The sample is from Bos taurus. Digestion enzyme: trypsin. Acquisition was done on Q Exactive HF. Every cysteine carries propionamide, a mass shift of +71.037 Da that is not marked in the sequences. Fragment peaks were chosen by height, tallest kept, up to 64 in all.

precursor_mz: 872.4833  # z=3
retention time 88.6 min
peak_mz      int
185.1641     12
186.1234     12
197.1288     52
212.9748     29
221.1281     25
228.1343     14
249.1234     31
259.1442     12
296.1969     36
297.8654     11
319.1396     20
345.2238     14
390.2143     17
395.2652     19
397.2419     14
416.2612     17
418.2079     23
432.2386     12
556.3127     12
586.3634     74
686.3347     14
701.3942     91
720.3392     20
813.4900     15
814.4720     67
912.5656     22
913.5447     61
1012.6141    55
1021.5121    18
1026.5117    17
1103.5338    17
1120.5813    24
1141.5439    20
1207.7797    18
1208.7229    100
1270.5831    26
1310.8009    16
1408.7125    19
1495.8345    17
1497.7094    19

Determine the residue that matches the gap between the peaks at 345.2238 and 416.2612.
Spacing 71.0374 -> alanine (A), residue mass 71.0371.

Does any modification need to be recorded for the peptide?
Yes. Modification list: deamidation on N18.

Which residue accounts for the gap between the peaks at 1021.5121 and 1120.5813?
The step is 99.0692; valine (V) has residue mass 99.0684 and matches it.

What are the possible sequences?
FGNVFSLQQVWTPVVVLN[Deamidated]GLAAVR, 0.99

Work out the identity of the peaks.
197.1288: int(PV); 228.1343: int(QV); 296.1969: int(PVV); 319.1396: b3; 345.2238: y3; 390.2143: a4; 395.2652: int(PVVV); 397.2419: int(TPVV); 416.2612: y4; 418.2079: b4; 586.3634: y6; 701.3942: y7; 814.4720: y8; 913.5447: y9; 1012.6141: y10; 1021.5121: b9; 1120.5813: b10; 1208.7229: y12

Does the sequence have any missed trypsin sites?
None present.